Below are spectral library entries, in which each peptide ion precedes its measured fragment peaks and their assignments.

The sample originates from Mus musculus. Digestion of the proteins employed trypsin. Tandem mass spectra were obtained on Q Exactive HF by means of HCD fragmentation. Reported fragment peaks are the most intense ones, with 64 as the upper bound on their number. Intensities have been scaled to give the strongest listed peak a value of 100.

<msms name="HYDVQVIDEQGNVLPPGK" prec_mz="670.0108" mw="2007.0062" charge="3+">
<mz_array>120.081 129.066 129.103 130.087 136.076 147.113 153.102 159.076 159.113 173.093 175.088 175.119 181.097 182.081 183.149 185.165 201.124 204.134 211.144 217.100 228.134 229.118 235.108 240.098 245.076 245.096 249.123 256.129 263.103 270.145 271.143 276.167 288.119 295.145 301.131 301.187 313.121 313.187 358.161 380.230 398.240 403.198 416.156 421.209 435.188 511.325 515.225 532.247 564.312 585.375 615.356 616.352 643.284 685.425 730.391 731.396 742.352 781.457 855.437 856.423 883.526 970.461 974.477 1113.634</mz_array>
<intensity_array>21 4 14 6 19 9 7 8 4 4 4 8 4 12 5 7 23 9 5 4 9 24 16 4 6 25 5 5 6 15 4 6 10 4 10 28 7 4 21 6 100 6 5 12 4 6 9 4 13 5 4 6 22 5 4 4 23 4 10 4 21 6 4 6</intensity_array>
<annotation>"" "" "y1-18" "y1-17" "immonium Y" "y1" "" "" "" "" "" "" "" "" "" "" "" "y2" "" "" "" "" "" "" "" "" "" "" "" "" "" "" "" "" "b2" "y3" "" "" "internal IDE" "y4-18" "y4" "" "b3" "" "" "y5" "b4" "" "" "" "" "" "b5" "" "" "" "b6" "y8" "b7" "" "" "b8" "" ""</annotation>
</msms>
ID confidence: confident, 99%

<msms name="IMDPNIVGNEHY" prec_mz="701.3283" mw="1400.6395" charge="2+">
<mz_array>120.081 124.112 129.103 136.076 136.086 155.082 167.081 169.134 173.128 175.119 180.102 185.092 193.098 200.140 201.087 201.123 212.103 213.087 216.134 217.137 233.093 237.123 238.119 245.132 247.075 249.099 267.110 278.114 280.166 283.141 292.128 305.150 319.141 325.187 327.130 332.161 347.135 360.158 365.145 401.182 404.226 410.179 412.220 418.214 419.198 424.256 436.219 438.174 440.213 446.204 448.185 509.247 517.310 521.751 537.240 562.226 619.248 718.314 831.395 861.422 945.442 1025.465 1042.494 1157.520</mz_array>
<intensity_array>20 7 27 100 6 6 6 100 7 13 8 8 6 7 9 6 58 9 7 85 6 16 11 18 8 6 9 12 8 16 7 7 39 37 15 10 33 20 7 19 18 9 9 15 8 6 10 14 9 9 6 9 10 11 9 6 54 50 13 9 12 6 36 9</intensity_array>
<annotation>"" "" "" "immonium Y" "" "" "" "" "" "" "" "internal DP-28" "" "" "" "" "internal PN" "internal DP" "" "a2" "" "" "" "b2" "internal MD" "internal EH-18" "internal EH" "" "" "" "" "" "y2" "internal PNI" "internal DPN" "a3" "" "b3" "" "" "" "" "" "" "" "internal PNIV" "" "internal GNEH" "internal DPNI" "" "y3" "" "" "y9^2" "" "y4" "y5" "y6" "y7" "" "y8" "y9-17" "y9" "y10"</annotation>
</msms>
ID confidence: confident, 99%

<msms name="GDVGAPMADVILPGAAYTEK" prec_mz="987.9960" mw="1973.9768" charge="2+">
<mz_array>120.081 129.066 129.102 130.086 136.076 138.054 147.113 153.102 155.081 155.117 157.097 159.092 169.133 173.128 175.119 183.113 183.149 187.108 201.105 201.123 211.143 212.103 226.118 229.100 240.134 244.092 246.157 251.150 258.144 286.139 297.155 298.139 300.138 301.114 328.190 329.146 354.176 355.161 367.162 372.188 377.203 382.172 399.223 400.181 415.163 460.218 486.238 513.213 514.232 540.267 599.319 611.304 627.316 690.306 739.359 740.391 818.407 836.414 949.498 970.471 1062.584 1276.679 1347.720 1575.812</mz_array>
<intensity_array>13 7 22 7 24 5 11 13 5 6 9 19 6 5 35 9 5 6 19 5 5 5 14 20 6 7 5 5 5 6 12 8 17 17 5 12 7 8 5 17 12 6 6 14 47 11 9 6 27 11 6 11 17 7 6 8 9 100 33 5 18 6 9 8</intensity_array>
<annotation>"" "" "y1-18" "y1-17" "immonium Y" "" "y1" "" "" "" "" "" "" "" "" "" "" "" "" "" "" "" "internal GAP" "" "" "" "" "" "y2-18" "internal ADV" "internal PGAA" "" "internal APM" "" "internal DVI" "b4" "" "" "" "a5" "y3" "b5-18" "internal ADVI" "b5" "internal PMAD" "internal PGAAY" "" "" "internal PMADV" "y4" "" "y5" "internal PMADVI" "" "y7" "" "y8-18" "y8" "y9" "" "y10" "y12" "y13" "y15"</annotation>
</msms>
ID confidence: confident, 99%